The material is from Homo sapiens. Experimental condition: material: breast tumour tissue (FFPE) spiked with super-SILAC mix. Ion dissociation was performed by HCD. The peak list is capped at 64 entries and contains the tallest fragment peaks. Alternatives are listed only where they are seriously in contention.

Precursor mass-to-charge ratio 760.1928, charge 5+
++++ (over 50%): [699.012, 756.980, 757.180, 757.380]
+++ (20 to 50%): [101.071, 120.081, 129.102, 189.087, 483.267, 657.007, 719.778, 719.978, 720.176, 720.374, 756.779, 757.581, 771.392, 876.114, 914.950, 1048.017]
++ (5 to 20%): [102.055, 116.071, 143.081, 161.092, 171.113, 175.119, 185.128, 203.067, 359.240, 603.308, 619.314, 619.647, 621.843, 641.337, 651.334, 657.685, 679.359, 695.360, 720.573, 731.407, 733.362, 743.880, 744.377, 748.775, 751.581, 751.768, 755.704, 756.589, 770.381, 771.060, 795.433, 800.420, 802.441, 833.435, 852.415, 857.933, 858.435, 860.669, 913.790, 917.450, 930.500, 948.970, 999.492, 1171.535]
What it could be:
1) SDAEQRGENALKDAKNKLNDLEDALQQAKEDLAR (prob. 99%)
Formula: C156H262N50O60 | Mass error: +7.6 ppm | Share of listed intensity explained: 57% | Bonds covered: 17 of 33 | Taxon: Homo sapiens
Annotated peaks: 175.119 [y1+], 359.240 [y3+], 603.308 [y5+], 731.407 [y6+], 802.441 [y7+], 930.500 [y8+], 621.843 [y11++], 679.359 [y12++], 743.880 [y13++], 800.420 [y14++], 857.933 [y15++], 914.950 [y16++], 833.435 [y22+++], 719.778 [y32^5], 203.067 [b2+], 1171.535 [b11+], 619.314 [b17+++], 657.007 [b18+++], 733.362 [b20+++], 771.060 [b21+++], 852.415 [b23+++], 913.790 [b25+++], 756.589 [parent-H2O^5], 756.779 [parent-NH3^5], 101.071 [imm Q], 102.055 [imm E], 619.647 [b17+++ isotope], 719.978 [y32^5 isotope], 720.176 [y32^5 2nd isotope], 720.374 [y32^5 3rd isotope], 744.377 [y13++ isotope], 756.980 [parent-NH3^5 isotope], 757.180 [parent-NH3^5 2nd isotope], 757.380 [parent-NH3^5 3rd isotope], 771.392 [b21+++ isotope], 858.435 [y15++ isotope]